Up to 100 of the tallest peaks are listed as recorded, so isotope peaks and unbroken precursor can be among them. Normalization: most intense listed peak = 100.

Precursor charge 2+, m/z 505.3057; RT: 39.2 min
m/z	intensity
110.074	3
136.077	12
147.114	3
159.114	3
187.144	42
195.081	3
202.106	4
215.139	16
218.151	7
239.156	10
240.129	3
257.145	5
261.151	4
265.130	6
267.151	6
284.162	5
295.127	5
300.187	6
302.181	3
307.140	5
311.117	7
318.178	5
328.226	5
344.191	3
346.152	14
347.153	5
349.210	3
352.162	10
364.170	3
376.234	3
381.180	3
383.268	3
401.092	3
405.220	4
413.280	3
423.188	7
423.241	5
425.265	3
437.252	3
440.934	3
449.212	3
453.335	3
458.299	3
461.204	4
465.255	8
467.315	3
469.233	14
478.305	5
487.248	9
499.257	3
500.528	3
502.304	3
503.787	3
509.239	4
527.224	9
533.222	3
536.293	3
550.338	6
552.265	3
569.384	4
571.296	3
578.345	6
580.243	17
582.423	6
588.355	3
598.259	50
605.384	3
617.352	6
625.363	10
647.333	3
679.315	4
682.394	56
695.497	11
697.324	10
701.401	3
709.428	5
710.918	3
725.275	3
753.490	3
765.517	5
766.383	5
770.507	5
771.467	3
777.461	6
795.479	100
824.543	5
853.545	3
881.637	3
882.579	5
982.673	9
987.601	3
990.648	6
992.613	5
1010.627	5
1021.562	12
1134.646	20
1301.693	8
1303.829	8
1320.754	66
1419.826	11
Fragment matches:
147.114	y1
218.151	y2
478.305	y4
625.363	y5
682.394	y6
795.479	y7
215.139	b2
328.226	b3
187.144	a2
318.178	int. LGF
352.162	int. GFF
465.255	int. LGFF
Putative peptide: TLLGFFLAK
Estimated confidence: highly likely
Modified residues: none
Formula: C51H80N10O11
Precursor error: -3.9 ppm
Explained intensity: 32%
Cleavages seen: 6 of 8
Measured neutral mass: 1008.597 Da
Stretches of unproven order: T1-L2, F6-L7
Another precursor seems to contribute: HPEYAVSVLLRLAKEYE (4+, m/z 505.02): b4 527.224, b5 598.259, b6 697.324, y8 1021.562, y9 1134.646, y11 1320.754, y12 1419.826

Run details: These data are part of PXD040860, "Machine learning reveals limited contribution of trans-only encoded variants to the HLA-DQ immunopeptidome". This one is from Homo sapiens. Recorded for this sample: run type: fraction series; strain: IHW09013; material: HLA-homozygous B lymphoblastoid cells; medium: RPMI with 15% fetal bovine serum and sodium pyruvate; extract: HLA-DQ-bound peptides (SPVL3 antibody affinity eluate); fraction: RP-HPLC fraction 27. Protease treatment was omitted before the peptides were measured. MS instrument: TripleTOF 5600.